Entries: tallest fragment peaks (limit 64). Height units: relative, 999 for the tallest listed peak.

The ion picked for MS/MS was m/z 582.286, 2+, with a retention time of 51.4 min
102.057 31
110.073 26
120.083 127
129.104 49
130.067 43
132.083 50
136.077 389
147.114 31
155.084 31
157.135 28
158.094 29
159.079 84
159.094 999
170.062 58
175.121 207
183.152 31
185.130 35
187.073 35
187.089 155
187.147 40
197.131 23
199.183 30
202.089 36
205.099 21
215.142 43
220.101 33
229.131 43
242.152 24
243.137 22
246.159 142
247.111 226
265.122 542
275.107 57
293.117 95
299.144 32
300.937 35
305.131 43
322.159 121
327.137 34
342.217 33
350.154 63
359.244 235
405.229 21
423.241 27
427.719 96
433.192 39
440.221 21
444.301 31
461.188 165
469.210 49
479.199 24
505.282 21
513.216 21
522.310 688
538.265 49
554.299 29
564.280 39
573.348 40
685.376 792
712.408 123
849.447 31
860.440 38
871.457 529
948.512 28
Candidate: EYWYYLAR
Chance of being right: 99%
Lower-ranked matches: n/a
Mods: none
Theoretical neutral mass: 1162.5447 Da
Share of listed intensity explained: 75%
Bonds covered: 6 of 7
Measured neutral mass: 1162.557 Da
Order taken from the database: E1-Y2
Fragment matches:
102.057 31 a1
110.073 26 ?
120.083 127 ?
129.104 49 ?
130.067 43 ?
132.083 50 ?
136.077 389 imm. Y
147.114 31 ?
155.084 31 ?
157.135 28 internal LA-CO
158.094 29 y1-NH3
159.079 84 ?
159.094 999 imm. W
170.062 58 ?
175.121 207 y1
183.152 31 ?
185.130 35 internal LA
187.073 35 ?
187.089 155 ?
187.147 40 ?
197.131 23 ?
199.183 30 ?
202.089 36 ?
205.099 21 ?
215.142 43 ?
220.101 33 ?
229.131 43 y2-NH3
242.152 24 ?
243.137 22 ?
246.159 142 y2
247.111 226 ?
265.122 542 a2
275.107 57 b2-H2O
293.117 95 b2
299.144 32 internal YY-CO
300.937 35 ?
305.131 43 ?
322.159 121 internal YW-CO
327.137 34 internal YY
342.217 33 y3-NH3
350.154 63 internal YW
359.244 235 y3
405.229 21 ?
423.241 27 ?
427.719 96 y6-NH3²⁺
433.192 39 ?
440.221 21 internal YYL
444.301 31 ?
461.188 165 b3-H2O
469.210 49 ?
479.199 24 b3
505.282 21 y4-NH3
513.216 21 ?
522.310 688 y4
538.265 49 ?
554.299 29 ?
564.280 39 ?
573.348 40 ?
685.376 792 y5
712.408 123 ?
849.447 31 ?
860.440 38 ?
871.457 529 y6
948.512 28 ?

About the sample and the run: Experimental condition: material: bacterial cells; medium: meat simulation medium; time: exponential growth phase. Enzyme: trypsin. These are HCD spectra acquired on Q Exactive HF-X.